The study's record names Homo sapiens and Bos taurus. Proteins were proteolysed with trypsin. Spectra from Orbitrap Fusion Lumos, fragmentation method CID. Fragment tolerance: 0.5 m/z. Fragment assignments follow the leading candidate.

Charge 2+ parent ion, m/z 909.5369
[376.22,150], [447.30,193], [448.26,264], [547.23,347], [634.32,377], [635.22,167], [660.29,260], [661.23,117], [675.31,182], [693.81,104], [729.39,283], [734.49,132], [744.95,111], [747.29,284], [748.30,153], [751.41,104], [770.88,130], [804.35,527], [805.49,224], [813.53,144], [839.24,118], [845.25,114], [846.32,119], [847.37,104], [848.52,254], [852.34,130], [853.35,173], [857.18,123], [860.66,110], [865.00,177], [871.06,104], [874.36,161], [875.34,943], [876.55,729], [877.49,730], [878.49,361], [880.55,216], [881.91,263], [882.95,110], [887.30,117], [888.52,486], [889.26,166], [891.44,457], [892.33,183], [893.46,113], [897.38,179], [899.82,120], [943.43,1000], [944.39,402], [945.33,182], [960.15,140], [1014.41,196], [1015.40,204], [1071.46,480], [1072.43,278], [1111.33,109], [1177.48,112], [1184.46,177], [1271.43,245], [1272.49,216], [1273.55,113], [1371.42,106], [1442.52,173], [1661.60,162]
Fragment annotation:
| m/z | ion |
|---|---|
| 376.22 | y1 |
| 447.30 | y2 |
| 448.26 | b2 |
| 547.23 | b3 |
| 634.32 | b4 |
| 635.22 | b4+i |
| 660.29 | y5 |
| 661.23 | y5+i |
| 729.39 | b5-H2O |
| 747.29 | b5 |
| 748.30 | b5+i |
| 804.35 | b6 |
| 805.49 | b6+i |
| 846.32 | y6 |
| 875.34 | b7 |
| 943.43 | y7 |
| 944.39 | y7+i |
| 1014.41 | y8 |
| 1071.46 | y9 |
| 1072.43 | y9+i |
| 1184.46 | y10 |
| 1442.52 | b13 |
Plausible peptides:
* [TMT6plex]-AFVSLGAPWGGVAK[TMT6plex] | 0.99
Elemental formula: C81[13C]8H138N18[15N]2O20
Theoretical neutral mass: 1817.0605 Da
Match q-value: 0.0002
From protein: Lysosomal phospholipase A and acyltransferase (PLA2G15, Q8NCC3)
Protein's organism: Homo sapiens